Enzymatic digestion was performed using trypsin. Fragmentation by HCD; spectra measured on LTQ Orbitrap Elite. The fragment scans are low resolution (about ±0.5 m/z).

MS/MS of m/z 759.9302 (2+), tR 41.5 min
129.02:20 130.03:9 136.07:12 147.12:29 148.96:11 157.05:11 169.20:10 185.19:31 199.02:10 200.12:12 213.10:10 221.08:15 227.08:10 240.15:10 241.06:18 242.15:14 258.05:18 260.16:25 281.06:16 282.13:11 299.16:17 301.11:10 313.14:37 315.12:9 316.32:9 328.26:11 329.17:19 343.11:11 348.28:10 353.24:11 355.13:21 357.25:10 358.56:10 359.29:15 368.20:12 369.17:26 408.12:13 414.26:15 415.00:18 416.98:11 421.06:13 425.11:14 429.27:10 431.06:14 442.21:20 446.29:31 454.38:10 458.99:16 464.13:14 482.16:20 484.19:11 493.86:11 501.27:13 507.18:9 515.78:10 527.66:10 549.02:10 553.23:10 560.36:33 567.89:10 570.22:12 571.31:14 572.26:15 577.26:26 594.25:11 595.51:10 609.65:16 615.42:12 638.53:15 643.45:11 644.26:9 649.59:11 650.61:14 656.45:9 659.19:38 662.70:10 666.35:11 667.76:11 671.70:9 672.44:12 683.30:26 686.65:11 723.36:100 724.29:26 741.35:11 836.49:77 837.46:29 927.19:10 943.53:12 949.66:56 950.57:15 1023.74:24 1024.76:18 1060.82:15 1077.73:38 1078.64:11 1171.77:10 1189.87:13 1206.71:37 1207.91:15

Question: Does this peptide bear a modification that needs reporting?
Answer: The answer is no.

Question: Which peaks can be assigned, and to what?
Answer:
- y1, 147.12
- y2, 260.16
- y3, 359.29
- y4, 446.29
- y5, 560.36
- y6, 723.36
- y7, 836.49
- y8, 949.66
- y9, 1077.73
- y10, 1206.71
- b2, 185.19
- b3, 313.14
- b4, 442.21
- b5, 570.22
- b6, 683.30
- y4-NH3, 429.27
- b5-NH3, 553.23
- b6-NH3, 666.35
- a2, 157.05
- a4, 414.26
- imm(Y), 136.07
- y6 isotope, 724.29
- y7 isotope, 837.46
- y8 isotope, 950.57
- y9 isotope, 1078.64

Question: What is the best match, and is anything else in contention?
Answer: LAQEQLIYNSVLK
P(correct): 99%

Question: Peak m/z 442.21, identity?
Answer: The peak at m/z 442.21 is b4: the first 4 residues (LAQE), charge 1+.